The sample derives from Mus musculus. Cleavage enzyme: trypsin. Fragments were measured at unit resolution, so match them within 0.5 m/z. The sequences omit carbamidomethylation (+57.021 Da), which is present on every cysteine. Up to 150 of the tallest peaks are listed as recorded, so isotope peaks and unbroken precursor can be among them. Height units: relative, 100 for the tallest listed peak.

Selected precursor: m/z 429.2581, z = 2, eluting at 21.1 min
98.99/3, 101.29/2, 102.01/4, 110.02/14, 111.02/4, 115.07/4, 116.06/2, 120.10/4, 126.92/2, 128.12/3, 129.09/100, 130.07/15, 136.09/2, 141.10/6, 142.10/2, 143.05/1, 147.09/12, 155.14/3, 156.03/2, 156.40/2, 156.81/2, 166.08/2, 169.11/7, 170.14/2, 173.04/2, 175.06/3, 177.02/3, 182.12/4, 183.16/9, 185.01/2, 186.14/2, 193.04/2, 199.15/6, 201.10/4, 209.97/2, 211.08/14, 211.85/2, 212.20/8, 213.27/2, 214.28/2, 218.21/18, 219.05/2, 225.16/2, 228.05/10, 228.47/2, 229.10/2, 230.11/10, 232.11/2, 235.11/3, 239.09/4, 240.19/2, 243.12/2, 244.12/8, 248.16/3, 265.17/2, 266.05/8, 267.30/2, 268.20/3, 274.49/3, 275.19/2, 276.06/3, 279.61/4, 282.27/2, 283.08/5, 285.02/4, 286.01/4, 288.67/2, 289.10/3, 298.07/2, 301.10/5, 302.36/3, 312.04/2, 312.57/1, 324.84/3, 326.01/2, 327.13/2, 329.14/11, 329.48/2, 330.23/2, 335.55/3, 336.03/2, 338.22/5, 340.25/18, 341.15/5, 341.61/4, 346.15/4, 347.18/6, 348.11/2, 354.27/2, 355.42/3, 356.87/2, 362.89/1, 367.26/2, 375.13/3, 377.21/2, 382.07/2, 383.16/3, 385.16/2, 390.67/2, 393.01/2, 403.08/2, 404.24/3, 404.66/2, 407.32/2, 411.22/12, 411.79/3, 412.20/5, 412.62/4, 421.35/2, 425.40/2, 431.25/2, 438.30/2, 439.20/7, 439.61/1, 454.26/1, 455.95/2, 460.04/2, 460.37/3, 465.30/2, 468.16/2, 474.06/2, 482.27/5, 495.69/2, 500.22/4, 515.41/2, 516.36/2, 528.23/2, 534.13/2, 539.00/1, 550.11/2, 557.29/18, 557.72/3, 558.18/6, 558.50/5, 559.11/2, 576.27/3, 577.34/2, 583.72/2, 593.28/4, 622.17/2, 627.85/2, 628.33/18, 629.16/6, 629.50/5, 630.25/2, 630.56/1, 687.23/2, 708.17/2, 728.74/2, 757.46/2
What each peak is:
147.09  y1
218.21  y2
347.18  y3
557.29  y5
628.33  y6
230.11  b2
301.10  b3
129.09  y1-H2O
201.10  y2-NH3
329.14  y3-H2O
629.16  y6 M+1
Leading candidate: TKAPLEAK (prob. 0.99)
Mods: none | Theoretical neutral mass: 856.5018 Da | Error: -0.2 ppm | Explained intensity: 31% | Bond coverage: 5 of 7 | From protein: Complement component C1q receptor (Cd93, O89103) | Protein's organism: Mus musculus | Order not fixed by the main ion series: T1-K2, P4-L5